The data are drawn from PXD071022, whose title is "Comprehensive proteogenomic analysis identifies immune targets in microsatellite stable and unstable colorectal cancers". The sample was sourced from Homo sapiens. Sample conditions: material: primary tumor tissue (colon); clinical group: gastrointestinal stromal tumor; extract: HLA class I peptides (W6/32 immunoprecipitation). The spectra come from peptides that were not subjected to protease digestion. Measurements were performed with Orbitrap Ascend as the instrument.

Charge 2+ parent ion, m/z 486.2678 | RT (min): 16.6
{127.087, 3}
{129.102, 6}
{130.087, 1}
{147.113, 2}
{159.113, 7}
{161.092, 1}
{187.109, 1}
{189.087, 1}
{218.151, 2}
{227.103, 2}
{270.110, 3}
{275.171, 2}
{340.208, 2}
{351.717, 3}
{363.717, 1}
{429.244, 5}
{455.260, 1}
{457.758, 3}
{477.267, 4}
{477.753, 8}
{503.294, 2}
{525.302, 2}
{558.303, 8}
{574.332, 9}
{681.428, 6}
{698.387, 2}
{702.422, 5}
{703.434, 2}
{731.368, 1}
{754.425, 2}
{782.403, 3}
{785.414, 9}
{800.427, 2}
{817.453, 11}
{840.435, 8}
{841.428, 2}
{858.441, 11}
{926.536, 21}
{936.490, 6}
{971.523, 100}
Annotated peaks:
- 503.294: y4
- 574.332: y5
- 702.422: y6
- 351.717: y6++
- 817.453: y7
- 457.758: y8++
- 270.110: b3
- 840.435: b8
- 800.427: y7-NH3
- 127.087: a2
- 477.267: parent-H2O++
- 477.753: parent-NH3++
- 971.523: parent
Hits:
- GPDKARSQL | 0.99
Mods: none; Molecular formula: C40H70N14O14; Theoretical neutral mass: 970.5196 Da; Precursor error: +1.5 ppm; Share of listed intensity explained: 59%; Bonds covered: 6 of 8; Taxon: Homo sapiens